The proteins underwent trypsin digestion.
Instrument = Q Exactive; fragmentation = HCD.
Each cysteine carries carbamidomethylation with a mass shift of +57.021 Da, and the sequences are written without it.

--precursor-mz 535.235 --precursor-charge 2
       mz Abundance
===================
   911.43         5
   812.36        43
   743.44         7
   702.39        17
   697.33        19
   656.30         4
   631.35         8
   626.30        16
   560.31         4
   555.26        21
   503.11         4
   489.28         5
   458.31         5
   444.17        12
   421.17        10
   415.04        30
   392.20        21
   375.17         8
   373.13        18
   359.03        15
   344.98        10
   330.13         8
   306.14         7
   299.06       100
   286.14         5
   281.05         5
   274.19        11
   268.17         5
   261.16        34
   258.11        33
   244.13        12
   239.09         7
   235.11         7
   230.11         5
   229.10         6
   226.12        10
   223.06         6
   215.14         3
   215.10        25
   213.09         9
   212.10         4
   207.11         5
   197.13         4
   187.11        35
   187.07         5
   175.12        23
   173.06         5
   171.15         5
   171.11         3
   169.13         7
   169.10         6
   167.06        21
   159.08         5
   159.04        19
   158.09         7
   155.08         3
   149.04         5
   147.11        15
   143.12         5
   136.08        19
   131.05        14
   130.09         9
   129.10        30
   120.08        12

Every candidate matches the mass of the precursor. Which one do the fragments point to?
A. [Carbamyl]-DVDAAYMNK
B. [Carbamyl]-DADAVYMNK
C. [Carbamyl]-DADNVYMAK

Answer A: [Carbamyl]-DVDAAYMNK.

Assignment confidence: 0.90
Labelled peaks: [(129.10, "y1-18"), (130.09, "y1-17"), (131.05, "a1"), (136.08, "immonium Y"), (147.11, "y1"), (159.04, "b1"), (230.11, "a2"), (244.13, "y2-17"), (258.11, "b2"), (261.16, "y2"), (286.14, "int. VDA"), (306.14, "int. AAY"), (373.13, "b3"), (375.17, "y3-17"), (392.20, "y3"), (421.17, "int. DAAY"), (444.17, "b4"), (555.26, "y4"), (626.30, "y5"), (697.33, "y6"), (812.36, "y7"), (911.43, "y8")]